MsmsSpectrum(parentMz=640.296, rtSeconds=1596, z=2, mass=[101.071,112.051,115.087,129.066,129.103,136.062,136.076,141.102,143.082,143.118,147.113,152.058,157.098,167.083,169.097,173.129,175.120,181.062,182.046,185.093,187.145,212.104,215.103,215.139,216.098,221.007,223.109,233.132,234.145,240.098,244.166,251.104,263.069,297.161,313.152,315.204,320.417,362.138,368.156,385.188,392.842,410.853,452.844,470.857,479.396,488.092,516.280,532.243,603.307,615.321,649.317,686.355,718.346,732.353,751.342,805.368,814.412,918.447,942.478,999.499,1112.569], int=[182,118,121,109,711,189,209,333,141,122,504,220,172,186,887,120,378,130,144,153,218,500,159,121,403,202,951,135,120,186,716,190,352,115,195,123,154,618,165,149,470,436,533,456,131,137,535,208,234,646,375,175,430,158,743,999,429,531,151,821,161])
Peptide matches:
1. VDM(+15.99)LSDSSNAPK (99%)
Mods: oxidation on M3
Molecular formula: C51H86N14O22S
Theoretical neutral mass: 1278.5762 Da
Cleavages seen: 9 of 11
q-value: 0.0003
Precursor neutral mass: 1278.577 Da
Residues the ladder does not order: V1-D2, S8-N9
Fragment matches:
147.11	y1 +K
244.17	y2 +P
315.20	y3 +A
516.28	y5 +SN
603.31	y6 +S
718.35	y7 +D
805.37	y8 +S
918.45	y9 +L
215.10	b2 +VD
362.14	b3 +M(+15.99)
129.10	y1-H2O

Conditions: The biological source of the sample is Drosophila melanogaster. The digest was prepared with trypsin. For these measurements the instrument was Q Exactive and fragmentation was done by HCD.